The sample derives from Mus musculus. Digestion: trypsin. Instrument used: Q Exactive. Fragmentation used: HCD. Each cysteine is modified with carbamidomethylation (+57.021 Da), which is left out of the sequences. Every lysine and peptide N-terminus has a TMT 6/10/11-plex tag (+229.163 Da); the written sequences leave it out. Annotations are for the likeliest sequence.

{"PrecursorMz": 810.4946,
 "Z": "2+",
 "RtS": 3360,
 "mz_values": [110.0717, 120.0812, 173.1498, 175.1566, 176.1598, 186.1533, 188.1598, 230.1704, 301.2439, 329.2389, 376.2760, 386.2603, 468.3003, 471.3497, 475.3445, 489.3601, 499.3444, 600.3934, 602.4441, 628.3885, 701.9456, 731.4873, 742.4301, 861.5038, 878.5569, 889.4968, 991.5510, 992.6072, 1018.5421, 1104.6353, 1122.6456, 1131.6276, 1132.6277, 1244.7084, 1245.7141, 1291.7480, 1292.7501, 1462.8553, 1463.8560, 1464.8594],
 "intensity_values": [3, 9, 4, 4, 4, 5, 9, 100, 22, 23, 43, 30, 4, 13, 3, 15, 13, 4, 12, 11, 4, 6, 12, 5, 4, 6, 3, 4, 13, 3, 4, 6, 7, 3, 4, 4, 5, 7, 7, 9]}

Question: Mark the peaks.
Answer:
tag ion 230.1704
y1 376.2760
b2 386.2603
b1 329.2389
a1 301.2439
y2 489.3601
b3 499.3444
b7 1018.5421
a3 471.3497
y3 602.4441
b5 742.4301
b4 628.3885
immonium F 120.0812
b8 13C 1132.6277
b6 889.4968
y4 731.4873
b8 1131.6276
y9 13C 1292.7501
a6 861.5038
y9 1291.7480
y5 878.5569
b9 13C 1245.7141
a4 600.3934
y6 992.6072
b9 1244.7084

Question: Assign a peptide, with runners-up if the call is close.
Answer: VGIENFELLK
Certainty: 99%

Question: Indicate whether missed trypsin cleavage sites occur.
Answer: Count: 0.

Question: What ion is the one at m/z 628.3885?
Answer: At m/z 628.3885: b4, corresponding to the first 4 residues (VGIE), charge 1+.

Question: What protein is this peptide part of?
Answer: Ribosomal protein S6 kinase alpha-5 (Rps6ka5, Q8C050), residues 43 to 52.